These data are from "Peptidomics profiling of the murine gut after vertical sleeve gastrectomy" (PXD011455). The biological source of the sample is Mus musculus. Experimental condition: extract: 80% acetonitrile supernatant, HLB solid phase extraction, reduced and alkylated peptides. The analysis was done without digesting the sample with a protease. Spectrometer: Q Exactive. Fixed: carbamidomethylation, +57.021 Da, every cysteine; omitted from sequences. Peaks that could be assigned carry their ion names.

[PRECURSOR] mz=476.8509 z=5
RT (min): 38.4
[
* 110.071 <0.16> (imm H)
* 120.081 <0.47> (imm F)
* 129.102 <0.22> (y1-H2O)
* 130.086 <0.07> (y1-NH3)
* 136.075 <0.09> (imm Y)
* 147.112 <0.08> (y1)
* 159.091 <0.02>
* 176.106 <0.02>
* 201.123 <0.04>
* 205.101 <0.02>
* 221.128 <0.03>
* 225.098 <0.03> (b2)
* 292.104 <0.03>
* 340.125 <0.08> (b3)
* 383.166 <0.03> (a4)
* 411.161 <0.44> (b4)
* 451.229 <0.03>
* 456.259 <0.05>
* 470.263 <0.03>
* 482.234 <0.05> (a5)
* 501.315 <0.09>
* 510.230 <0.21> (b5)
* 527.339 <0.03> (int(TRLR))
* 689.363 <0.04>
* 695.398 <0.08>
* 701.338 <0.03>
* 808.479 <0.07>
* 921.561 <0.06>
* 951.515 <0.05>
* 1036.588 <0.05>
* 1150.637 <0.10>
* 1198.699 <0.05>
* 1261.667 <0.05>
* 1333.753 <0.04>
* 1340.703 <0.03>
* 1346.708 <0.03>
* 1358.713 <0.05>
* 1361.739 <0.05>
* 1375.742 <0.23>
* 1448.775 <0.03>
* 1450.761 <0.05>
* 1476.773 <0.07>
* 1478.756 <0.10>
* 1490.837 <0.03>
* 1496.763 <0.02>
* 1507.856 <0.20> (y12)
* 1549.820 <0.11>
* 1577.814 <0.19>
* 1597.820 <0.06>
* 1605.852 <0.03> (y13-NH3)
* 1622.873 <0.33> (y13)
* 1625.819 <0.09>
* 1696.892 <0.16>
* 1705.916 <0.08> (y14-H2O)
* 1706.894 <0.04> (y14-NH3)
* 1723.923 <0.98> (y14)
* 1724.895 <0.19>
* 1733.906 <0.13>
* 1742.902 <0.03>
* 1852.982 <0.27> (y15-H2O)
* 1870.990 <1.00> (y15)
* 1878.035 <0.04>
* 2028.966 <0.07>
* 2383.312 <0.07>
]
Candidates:
1. HSDAVFTDNYTRLRKQMAVK 90%
Precursor mass error: +2.7 ppm
Matched intensity: 64%
Cleavages seen: 8 of 19
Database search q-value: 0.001
Protein match: VIP peptides (Vip, P32648)
Location: 125-144
Precursor neutral mass: 2379.218 Da